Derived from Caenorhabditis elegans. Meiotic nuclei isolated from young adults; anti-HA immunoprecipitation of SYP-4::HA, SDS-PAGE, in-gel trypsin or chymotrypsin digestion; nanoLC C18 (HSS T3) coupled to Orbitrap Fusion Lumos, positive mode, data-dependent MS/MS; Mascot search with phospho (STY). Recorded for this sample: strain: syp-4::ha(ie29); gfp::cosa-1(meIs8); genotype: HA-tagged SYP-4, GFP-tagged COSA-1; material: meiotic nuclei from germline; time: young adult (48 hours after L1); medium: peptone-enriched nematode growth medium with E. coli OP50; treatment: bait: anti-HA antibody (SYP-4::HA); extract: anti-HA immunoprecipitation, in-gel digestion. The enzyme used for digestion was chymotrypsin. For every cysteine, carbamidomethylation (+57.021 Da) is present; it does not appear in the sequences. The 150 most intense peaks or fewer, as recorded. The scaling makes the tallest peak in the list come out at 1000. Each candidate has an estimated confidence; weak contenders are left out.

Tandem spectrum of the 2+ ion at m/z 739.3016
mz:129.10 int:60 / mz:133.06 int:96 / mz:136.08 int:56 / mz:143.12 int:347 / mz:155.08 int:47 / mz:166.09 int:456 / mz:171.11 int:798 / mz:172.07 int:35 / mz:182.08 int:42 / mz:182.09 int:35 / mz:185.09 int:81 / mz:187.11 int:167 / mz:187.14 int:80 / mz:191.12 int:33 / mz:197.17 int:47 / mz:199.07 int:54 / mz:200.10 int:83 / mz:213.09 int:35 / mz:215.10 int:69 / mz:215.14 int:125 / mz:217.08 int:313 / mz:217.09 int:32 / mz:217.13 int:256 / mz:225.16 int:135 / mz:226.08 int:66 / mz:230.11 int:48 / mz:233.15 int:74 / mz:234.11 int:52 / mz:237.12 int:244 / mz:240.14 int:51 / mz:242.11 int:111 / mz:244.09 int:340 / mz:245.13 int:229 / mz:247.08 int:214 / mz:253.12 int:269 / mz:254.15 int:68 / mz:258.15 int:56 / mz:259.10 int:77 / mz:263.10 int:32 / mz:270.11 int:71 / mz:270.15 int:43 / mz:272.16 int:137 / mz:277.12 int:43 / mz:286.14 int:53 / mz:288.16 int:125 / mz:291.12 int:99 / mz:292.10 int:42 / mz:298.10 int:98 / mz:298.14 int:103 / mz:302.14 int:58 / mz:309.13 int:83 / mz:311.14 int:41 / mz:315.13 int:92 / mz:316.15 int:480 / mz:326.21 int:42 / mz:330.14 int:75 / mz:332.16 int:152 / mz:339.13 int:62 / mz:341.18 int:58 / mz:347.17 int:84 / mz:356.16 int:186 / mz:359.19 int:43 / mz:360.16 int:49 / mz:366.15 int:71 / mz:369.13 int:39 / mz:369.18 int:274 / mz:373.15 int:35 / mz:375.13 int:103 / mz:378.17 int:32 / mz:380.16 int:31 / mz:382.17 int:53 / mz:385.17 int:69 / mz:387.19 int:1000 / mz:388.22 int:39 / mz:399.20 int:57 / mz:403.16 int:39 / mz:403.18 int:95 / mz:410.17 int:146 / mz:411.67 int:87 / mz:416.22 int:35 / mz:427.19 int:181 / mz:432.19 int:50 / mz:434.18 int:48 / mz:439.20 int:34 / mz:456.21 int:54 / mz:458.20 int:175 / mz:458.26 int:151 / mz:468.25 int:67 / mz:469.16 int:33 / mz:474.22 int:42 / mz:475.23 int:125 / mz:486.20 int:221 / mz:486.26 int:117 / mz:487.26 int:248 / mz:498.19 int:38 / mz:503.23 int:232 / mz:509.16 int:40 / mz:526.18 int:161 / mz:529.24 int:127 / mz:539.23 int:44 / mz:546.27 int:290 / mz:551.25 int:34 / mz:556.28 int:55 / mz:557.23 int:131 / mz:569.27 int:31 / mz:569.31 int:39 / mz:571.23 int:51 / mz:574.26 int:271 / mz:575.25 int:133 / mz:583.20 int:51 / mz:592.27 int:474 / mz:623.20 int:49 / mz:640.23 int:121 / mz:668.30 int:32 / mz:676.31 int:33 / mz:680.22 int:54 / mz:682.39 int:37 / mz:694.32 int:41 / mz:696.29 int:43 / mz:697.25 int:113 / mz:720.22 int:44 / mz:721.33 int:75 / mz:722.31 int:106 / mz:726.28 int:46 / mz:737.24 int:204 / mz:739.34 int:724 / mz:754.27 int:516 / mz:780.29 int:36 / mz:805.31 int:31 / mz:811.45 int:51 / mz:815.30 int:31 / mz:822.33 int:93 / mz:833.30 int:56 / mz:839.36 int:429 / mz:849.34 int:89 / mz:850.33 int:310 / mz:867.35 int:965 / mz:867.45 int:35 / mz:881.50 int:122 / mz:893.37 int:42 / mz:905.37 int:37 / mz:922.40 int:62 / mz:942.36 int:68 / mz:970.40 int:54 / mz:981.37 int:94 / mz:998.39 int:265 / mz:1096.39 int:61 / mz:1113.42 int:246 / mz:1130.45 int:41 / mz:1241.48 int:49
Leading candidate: GNHGCNGGLMDQAF
Conf.: 99%
Other contenders: none close
PTMs: only the fixed ones | Explained intensity: 28% | Backbone bonds with an ion: 12 of 13 | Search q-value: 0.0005 | From protein: Cathepsin L-like (cpl-1, O45734) | Protein's organism: Caenorhabditis elegans | Residues the ladder does not order: G1-N2
Explained peaks: 867.35 b(9), 754.27 b(8), 166.09 y(1), 839.36 a(9), 850.33 b(9)-NH3, 998.39 b(10), 1113.42 b(11), 237.12 y(2), 737.24 b(8)-NH3, 526.18 b(5), 640.23 b(6), 697.25 b(7), 375.13 internal MDQ, 291.12 b(3)-H2O, 981.37 b(10)-NH3, 315.13 internal DQA, 849.34 b(9)-H2O, 347.17 y(3)-H2O, 309.13 b(3), 366.15 b(4), 1096.39 b(11)-NH3, 970.40 a(10), 680.22 b(7)-NH3, 623.20 b(6)-NH3, 360.16 internal LMD, 1241.48 b(12), 434.18 b(9) 2+, 726.28 a(8), 292.10 b(3)-NH3, 509.16 b(5)-NH3, 369.13 b(8)-NH3 2+, 498.19 a(5), 172.07 b(2), 469.16 internal NHGC